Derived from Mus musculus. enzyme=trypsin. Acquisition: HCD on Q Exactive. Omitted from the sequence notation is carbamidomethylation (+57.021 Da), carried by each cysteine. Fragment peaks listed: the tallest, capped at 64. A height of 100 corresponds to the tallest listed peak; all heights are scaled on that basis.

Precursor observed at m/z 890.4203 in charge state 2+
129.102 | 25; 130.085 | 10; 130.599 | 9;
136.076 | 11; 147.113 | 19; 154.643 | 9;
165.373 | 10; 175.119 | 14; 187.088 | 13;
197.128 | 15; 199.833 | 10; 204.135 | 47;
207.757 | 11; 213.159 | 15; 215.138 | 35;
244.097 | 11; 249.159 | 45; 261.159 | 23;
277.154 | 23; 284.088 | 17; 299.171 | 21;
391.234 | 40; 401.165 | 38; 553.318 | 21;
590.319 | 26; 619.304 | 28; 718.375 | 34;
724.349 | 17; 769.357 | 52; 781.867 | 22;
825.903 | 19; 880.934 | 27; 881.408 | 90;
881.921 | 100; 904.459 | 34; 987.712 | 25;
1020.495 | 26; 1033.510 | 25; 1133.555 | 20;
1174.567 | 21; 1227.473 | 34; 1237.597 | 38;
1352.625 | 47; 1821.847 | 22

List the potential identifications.
EIGQDGFEWQRTEGK
Confidence: firm

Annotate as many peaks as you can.
147.113 = y1, 204.135 = y2, 590.319 = y5, 718.375 = y6, 904.459 = y7, 1033.510 = y8, 1237.597 = y10, 619.304 = y10(2+), 1352.625 = y11, 769.357 = y13(2+), 825.903 = y14(2+), 129.102 = y1-H2O, 130.085 = y1-NH3, 215.138 = a2, 881.408 = p-H2O(2+), 299.171 = int(IGQ)